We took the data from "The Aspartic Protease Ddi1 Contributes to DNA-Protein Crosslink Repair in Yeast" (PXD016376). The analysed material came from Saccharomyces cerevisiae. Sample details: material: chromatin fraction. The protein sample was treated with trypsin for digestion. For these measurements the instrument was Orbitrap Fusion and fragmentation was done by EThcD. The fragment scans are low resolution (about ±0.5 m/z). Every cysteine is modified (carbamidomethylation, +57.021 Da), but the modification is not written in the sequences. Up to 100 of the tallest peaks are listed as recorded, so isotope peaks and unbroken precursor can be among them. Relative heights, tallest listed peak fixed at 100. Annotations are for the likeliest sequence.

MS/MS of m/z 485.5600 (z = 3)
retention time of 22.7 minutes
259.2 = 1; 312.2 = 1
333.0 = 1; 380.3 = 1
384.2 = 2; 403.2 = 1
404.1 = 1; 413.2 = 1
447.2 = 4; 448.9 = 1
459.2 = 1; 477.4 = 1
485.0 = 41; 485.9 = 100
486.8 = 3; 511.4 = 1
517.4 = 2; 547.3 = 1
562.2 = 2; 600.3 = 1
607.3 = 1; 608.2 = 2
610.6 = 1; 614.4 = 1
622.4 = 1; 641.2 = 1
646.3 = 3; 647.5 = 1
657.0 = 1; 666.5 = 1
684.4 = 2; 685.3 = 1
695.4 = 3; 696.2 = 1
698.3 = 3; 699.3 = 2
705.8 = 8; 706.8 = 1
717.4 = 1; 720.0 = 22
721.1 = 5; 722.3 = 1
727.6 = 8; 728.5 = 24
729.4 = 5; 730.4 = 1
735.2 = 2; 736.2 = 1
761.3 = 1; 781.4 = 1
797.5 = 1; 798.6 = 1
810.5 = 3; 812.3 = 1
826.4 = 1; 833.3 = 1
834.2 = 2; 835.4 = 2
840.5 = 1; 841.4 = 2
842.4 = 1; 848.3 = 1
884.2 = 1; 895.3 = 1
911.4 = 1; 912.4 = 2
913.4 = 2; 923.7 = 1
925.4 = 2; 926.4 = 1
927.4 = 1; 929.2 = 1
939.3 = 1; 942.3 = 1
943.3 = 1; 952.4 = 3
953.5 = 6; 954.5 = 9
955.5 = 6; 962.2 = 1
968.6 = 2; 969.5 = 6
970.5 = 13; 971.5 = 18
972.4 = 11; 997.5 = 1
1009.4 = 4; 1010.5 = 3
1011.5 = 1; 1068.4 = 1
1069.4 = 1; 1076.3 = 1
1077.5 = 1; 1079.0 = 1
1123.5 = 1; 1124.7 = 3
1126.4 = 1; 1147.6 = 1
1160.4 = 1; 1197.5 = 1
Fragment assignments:
ion	m/z
y10^3	384.2
z2	259.2
z4	517.4
z5	646.3
z12^2	684.4
c6	608.2
c7	695.4
c8	810.5
c11	1197.5
Proposed peptide: AAYGDISDEEEKK
Match confidence: 90%
Mods: none
Calculated monoisotopic mass: 1453.6573 Da
Share of listed intensity explained: 5%
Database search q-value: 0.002
Protein: ISWI chromatin-remodeling complex ATPase ISW1 (ISW1, P38144)
Protein positions: 840-852